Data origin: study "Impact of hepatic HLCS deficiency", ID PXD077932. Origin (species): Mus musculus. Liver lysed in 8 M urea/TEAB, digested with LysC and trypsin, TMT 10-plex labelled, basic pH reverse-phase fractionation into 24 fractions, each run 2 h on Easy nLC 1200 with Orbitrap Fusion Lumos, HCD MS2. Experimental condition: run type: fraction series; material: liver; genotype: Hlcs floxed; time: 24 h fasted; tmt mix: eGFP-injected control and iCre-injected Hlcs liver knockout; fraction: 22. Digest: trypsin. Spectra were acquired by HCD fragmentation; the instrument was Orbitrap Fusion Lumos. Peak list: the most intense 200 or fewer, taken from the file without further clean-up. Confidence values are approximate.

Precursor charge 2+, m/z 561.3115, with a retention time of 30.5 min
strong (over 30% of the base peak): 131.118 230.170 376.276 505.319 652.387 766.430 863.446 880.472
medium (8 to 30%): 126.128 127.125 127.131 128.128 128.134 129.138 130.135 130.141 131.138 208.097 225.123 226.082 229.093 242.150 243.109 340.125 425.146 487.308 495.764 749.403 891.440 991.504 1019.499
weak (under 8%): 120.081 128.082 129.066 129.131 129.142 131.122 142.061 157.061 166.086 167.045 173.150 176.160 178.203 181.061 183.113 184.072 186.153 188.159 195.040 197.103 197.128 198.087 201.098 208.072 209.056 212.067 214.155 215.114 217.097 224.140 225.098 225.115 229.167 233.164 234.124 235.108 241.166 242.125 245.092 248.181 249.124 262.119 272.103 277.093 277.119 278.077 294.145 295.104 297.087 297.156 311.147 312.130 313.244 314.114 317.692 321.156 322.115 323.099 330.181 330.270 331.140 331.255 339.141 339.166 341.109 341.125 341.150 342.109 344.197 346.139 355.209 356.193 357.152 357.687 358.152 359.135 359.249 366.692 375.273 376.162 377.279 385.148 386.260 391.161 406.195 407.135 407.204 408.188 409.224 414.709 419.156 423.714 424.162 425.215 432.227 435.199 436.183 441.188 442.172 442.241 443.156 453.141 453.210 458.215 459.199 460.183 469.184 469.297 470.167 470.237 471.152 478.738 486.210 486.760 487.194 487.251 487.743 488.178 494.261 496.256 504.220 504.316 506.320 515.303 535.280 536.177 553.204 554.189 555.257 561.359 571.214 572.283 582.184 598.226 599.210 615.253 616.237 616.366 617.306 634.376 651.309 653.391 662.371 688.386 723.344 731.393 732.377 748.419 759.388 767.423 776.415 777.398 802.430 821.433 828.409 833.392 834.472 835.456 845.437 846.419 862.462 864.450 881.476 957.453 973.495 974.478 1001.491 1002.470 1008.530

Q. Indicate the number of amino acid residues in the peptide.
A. Number of residues: 7.

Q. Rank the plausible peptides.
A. IQNNFEK(tmt)
Conf.: very high

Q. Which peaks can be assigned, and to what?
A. y1 376.276, y2 505.319, y3 652.387, y4 766.430, y5 880.472, y6 1008.530, b2 242.150, b3 356.193, b4 470.237, b5 617.306, y1-NH3 359.249, y2-H2O 487.308, y3-H2O 634.376, y4-H2O 748.419, y4-NH3 749.403, y5-H2O 862.462, y5-NH3 863.446, y5-NH3^2+ 432.227, y6-NH3 991.504, y6-H2O^2+ 495.764, y6-NH3^2+ 496.256, b2-H2O 224.140, b2-NH3 225.123, b3-NH3 339.166, b4-NH3 453.210, a2 214.155, a4 442.241, internal NN-CO 201.098, internal QN-CO 215.114, internal NN 229.093, internal NF-CO 234.124, internal QN 243.109, internal FE-CO 249.124, internal NF 262.119, internal FE 277.119, internal QNN 357.152, internal NNF 376.162, internal NFE 391.161, internal QNNF 504.220, imm(F) 120.081, whole tag 230.170, reporter ion 126.128, reporter ion 127.125, reporter ion 127.131, reporter ion 128.128, reporter ion 128.134, reporter ion 129.131, reporter ion 129.138, reporter ion 129.142, reporter ion 130.135, reporter ion 130.141, reporter ion 131.138, internal QNN 13C 358.152, y1 13C 377.279, y2 13C 506.320, y3 13C 653.391, y5-NH3 13C 864.450, y5 13C 881.476

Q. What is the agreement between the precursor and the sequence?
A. Since the calculated m/z is 561.3113, the error works out to +0.4 ppm.

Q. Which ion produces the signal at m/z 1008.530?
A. m/z: 1008.530 | Ion: y6 | Description: the last 6 residues (QNNFEK), charge 1+

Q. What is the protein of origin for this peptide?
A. Glycogen debranching enzyme (Agl, F8VPN4), residues 1331 to 1337.